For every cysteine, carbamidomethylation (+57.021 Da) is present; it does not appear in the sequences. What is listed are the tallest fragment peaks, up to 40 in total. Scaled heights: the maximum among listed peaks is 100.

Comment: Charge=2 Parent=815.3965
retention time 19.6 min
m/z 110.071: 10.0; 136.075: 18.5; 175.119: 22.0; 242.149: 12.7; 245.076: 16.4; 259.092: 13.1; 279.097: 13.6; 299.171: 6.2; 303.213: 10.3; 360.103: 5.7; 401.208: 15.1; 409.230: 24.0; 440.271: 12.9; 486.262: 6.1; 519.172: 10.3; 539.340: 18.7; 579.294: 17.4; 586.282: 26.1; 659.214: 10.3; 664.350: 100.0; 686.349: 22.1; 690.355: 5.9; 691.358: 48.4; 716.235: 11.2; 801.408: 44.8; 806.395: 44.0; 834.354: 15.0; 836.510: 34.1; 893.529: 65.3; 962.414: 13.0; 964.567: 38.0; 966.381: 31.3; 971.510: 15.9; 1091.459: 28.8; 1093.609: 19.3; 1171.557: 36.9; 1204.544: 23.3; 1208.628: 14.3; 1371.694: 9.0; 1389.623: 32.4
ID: Q[+0.9840]EYDEAGPSIVHRK, 98%
Mods: deamidation on Q1; Chemical formula: C70H108N20O25; Precursor error: -0.6 ppm; Bond coverage: 9 of 13; Measured neutral mass: 1628.778 Da; Residues whose order the peaks leave open: Q1-E2, P8-I10, R13-K14
Fragment ions: 110.071 = Imm-H | 136.075 = Imm-Y | 259.092 = b_2 | 303.213 = y_2 | 440.271 = y_3 | 519.172 = b_4-H2O | 539.340 = y_4 | 686.349 = y_12 2+ | 806.395 = precursor-H2O 2+ | 836.510 = y_7 | 893.529 = y_8 | 964.567 = y_9 | 1091.459 = b_10 | 1093.609 = y_10 | 1208.628 = y_11 | 1371.694 = y_12

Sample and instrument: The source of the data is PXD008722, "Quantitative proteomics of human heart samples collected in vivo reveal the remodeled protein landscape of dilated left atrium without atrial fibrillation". Sampled organism(s): Homo sapiens. Recorded for this sample: material: right atrium biopsy; clinical group: mitral valve regurgitation; fraction: 5. Proteolytic enzyme: trypsin. MS/MS on Q Exactive, fragmentation by HCD.